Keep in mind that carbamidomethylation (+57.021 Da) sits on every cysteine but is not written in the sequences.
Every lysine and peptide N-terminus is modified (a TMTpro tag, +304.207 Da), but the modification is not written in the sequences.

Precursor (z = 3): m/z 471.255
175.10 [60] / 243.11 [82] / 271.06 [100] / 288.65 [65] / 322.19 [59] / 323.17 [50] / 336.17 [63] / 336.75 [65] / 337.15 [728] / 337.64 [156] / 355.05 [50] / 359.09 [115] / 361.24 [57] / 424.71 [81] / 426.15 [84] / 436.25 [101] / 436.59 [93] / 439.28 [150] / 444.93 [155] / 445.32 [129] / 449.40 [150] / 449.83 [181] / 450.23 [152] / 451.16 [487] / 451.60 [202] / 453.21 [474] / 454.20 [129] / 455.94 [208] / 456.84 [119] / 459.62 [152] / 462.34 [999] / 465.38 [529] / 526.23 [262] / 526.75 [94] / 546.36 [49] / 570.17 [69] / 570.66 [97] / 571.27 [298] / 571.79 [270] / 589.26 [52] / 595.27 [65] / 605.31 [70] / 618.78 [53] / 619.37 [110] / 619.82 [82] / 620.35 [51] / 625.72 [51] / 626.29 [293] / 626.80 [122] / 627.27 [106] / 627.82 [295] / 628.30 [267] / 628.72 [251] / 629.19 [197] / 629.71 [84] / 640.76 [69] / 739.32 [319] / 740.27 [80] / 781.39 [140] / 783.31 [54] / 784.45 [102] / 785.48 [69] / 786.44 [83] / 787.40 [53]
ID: RPDGSPHWR
Match confidence: 80%
Competing matches: none
Measured neutral mass: 1410.743 Da
Annotated peaks:
175.10: y1
337.15: b3++
361.24: y2
465.38: prec-H2O+++
526.23: b7++
595.27: y4
619.37: b8++
739.32: y6
740.27: y6 isotope

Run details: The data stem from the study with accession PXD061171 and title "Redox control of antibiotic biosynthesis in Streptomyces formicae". The analysed material came from Streptomyces formicae. Recorded for this sample: material: whole-cell biomass; medium: SFM agar; time: 5 days growth. The digest was prepared with trypsin. Mass spectrometer Orbitrap Eclipse, fragmentation CID. MS2 resolution: low (0.5 m/z tolerance).